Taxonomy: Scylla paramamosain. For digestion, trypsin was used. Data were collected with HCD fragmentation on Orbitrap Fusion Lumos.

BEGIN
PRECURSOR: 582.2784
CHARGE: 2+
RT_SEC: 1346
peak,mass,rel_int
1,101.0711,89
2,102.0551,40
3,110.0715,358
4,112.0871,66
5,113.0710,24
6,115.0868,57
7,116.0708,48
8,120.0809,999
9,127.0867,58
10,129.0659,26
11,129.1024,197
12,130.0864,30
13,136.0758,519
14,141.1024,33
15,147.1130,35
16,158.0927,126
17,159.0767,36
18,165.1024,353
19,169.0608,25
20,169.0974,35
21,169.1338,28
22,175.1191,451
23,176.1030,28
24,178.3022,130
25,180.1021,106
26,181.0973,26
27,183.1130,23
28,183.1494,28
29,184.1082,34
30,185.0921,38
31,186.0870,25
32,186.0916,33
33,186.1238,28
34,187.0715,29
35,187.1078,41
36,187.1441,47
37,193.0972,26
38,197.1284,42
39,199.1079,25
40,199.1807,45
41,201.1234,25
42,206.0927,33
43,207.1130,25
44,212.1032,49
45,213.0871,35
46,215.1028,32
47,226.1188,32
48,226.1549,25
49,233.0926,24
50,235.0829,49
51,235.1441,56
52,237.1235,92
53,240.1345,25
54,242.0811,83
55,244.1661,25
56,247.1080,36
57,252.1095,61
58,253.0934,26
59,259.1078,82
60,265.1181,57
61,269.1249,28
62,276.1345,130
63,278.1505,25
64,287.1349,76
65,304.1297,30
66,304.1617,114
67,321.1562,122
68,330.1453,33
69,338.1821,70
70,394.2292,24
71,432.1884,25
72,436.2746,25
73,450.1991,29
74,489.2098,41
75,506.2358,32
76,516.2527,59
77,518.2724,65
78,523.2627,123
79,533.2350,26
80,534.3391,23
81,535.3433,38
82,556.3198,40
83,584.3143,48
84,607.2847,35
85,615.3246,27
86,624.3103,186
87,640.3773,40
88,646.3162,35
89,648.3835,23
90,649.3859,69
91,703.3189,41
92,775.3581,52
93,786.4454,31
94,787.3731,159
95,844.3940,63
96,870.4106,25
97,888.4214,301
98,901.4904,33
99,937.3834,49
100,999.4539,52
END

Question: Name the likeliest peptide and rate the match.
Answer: FQTYTGQYR
Reliability: firm, 99%
Next best: none found

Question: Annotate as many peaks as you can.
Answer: 175.12 (y1), 338.18 (y2), 523.26 (y4), 624.31 (y5), 787.37 (y6), 888.42 (y7), 276.13 (b2), 158.09 (y1-NH3), 321.16 (y2-NH3), 506.24 (y4-NH3), 607.28 (y5-NH3), 870.41 (y7-H2O), 999.45 (y8-NH3), 259.11 (b2-NH3), 159.08 (TG internal), 186.09 (GQ internal), 237.12 (TY-CO internal), 247.11 (TY-H2O internal), 265.12 (TY internal), 269.12 (TGQ-H2O internal), 287.13 (TGQ internal), 450.20 (YTGQ internal), 101.07 (imm. Q), 112.09 (imm. R-NH3), 120.08 (imm. F), 136.08 (imm. Y)

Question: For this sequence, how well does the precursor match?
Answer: With a calculated m/z of 582.2776, the error comes to +1.3 ppm.

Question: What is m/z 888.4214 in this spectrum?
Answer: The peak at m/z 888.4214 is y7: the last 7 residues (TYTGQYR), charge 1+.

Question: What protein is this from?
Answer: Uncharacterized protein (O3P69_006335, A0AAW0U1Y2), residues 44 to 52.

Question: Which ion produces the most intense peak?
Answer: The identity of the m/z 120.0809 peak is imm. F: the immonium ion of phenylalanine.